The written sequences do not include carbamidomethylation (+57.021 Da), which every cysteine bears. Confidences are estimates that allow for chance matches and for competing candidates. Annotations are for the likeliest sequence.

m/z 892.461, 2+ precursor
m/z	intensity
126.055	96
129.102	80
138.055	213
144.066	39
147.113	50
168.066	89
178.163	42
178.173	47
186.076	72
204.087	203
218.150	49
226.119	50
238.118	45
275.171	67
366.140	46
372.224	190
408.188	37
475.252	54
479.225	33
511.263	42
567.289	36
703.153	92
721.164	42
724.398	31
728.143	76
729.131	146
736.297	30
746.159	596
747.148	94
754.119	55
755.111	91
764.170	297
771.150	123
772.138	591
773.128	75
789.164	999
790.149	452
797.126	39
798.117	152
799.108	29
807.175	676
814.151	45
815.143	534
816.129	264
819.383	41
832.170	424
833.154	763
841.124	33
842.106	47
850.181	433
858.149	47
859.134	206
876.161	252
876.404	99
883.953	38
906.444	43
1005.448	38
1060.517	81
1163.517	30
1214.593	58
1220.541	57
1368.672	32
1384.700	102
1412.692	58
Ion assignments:
147.11: y_1 +K
218.15: y_2 +A
275.17: y_3 +G
372.22: y_4 +P
724.40: y_8
511.26: b_5
906.44: b_10
1060.52: b_12 +PG
1214.59: b_14 +PG
1412.69: b_16 +PT
129.10: y_1-18
1384.70: a_16
883.95: parent-17^2+
Best match: EAGPRPPGSGPGPGPTPGAK
Confidence: high, 90%
Chemical formula: C77H122N24O25
Bonds covered: 8 of 19
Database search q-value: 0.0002
Protein: Protein bassoon (Bsn, O88737)
Species: Mus musculus

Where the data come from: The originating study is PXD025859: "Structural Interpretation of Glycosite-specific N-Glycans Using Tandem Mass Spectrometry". Experimental condition: organism: Mus musculus; material: brain; treatment: untreated; extract: C18 desalting, MAX then HILIC glycopeptide enrichment. The proteins were cleaved with trypsin. Peptides were fragmented with HCD and the spectra were recorded on Orbitrap Fusion Lumos.